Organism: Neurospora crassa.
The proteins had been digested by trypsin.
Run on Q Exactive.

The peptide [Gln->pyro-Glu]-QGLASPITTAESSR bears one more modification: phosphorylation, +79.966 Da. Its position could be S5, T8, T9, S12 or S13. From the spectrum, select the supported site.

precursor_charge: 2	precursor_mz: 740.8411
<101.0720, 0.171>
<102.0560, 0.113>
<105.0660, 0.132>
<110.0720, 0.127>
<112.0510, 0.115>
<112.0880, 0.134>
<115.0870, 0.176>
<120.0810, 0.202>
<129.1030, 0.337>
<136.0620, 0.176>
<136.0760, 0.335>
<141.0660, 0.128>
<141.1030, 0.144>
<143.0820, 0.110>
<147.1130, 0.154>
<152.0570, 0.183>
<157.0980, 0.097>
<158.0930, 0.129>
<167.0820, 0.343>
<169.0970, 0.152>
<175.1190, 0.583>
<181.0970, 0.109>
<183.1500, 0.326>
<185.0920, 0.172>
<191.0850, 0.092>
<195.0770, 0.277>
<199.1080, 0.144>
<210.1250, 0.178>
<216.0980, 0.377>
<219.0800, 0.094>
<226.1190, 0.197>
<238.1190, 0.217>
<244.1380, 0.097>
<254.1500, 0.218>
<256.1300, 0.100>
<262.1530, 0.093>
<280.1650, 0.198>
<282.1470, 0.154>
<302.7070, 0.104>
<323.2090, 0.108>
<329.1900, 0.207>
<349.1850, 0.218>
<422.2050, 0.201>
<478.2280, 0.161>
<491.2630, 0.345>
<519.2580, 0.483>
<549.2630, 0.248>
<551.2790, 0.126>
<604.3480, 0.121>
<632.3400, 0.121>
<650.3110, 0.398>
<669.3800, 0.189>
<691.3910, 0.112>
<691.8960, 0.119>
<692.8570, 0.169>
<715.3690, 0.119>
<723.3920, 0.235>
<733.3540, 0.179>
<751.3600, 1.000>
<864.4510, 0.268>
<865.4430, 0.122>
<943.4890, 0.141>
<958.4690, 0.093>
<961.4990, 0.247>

Compatible with y(7) at 751.3600, y(8) at 864.4510 and y(9) at 961.4990: S5. Not compatible: T8. On the basis of y(6) at 650.3110, y(7) at 751.3600 and y(8) at 864.4510, the site that fits is S5, not T9. Modification at S5 explains y(6) at 650.3110, y(7) at 751.3600 and y(8) at 864.4510; modification at S12 does not. Answer: S5 ([Gln->pyro-Glu]-QGLAS[Phospho]PITTAESSR).

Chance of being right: 99%
What each peak is: 175.12 (y(1)), 262.15 (y(2)), 349.19 (y(3)), 478.23 (y(4)), 549.26 (y(5)), 650.31 (y(6)), 751.36 (y(7)), 864.45 (y(8)), 961.50 (y(9)), 282.15 (b(3)), 158.09 (y(1)-NH3), 244.14 (y(2)-H2O), 733.35 (y(7)-H2O), 943.49 (y(9)-H2O), 551.28 (y(11)-H3PO4++), 422.21 (b(5)-H3PO4), 519.26 (b(6)-H3PO4), 632.34 (b(7)-H3PO4), 141.07 (a(2)), 254.15 (a(3)), 101.07 (imm(Q)), 102.06 (imm(E)), 112.09 (imm(R-NH3))